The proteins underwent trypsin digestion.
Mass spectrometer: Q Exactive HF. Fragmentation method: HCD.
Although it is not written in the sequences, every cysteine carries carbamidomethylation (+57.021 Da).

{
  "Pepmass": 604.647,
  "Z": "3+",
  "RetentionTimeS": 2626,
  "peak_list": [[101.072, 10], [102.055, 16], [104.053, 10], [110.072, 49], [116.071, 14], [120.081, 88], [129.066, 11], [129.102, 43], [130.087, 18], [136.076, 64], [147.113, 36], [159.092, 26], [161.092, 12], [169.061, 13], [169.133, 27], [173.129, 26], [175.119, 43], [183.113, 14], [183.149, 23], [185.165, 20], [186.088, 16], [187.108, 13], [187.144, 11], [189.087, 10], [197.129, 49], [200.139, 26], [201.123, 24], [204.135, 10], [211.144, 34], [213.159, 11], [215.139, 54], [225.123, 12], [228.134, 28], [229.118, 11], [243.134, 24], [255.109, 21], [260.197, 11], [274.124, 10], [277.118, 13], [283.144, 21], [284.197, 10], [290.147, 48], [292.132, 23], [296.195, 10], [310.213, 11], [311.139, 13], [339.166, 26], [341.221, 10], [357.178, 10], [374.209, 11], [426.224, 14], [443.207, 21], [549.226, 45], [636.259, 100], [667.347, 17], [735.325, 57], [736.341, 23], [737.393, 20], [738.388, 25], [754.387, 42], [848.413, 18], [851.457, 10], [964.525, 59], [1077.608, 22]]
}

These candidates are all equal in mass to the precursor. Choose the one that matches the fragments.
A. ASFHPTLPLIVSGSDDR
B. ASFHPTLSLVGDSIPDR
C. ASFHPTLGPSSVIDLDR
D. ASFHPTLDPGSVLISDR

Answer A: ASFHPTLPLIVSGSDDR. b and y ions matched: 11 for A, 4 for B, 4 for C and 4 for D.

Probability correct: 0.99
Fragment matches:
immonium H 110.072
immonium F 120.081
y1 175.119
y2 290.147
b8(2+) 426.224
b4 443.207
y5 549.226
y6 636.259
y7 735.325
b7 754.387
y8 848.413
b9 964.525
b10 1077.608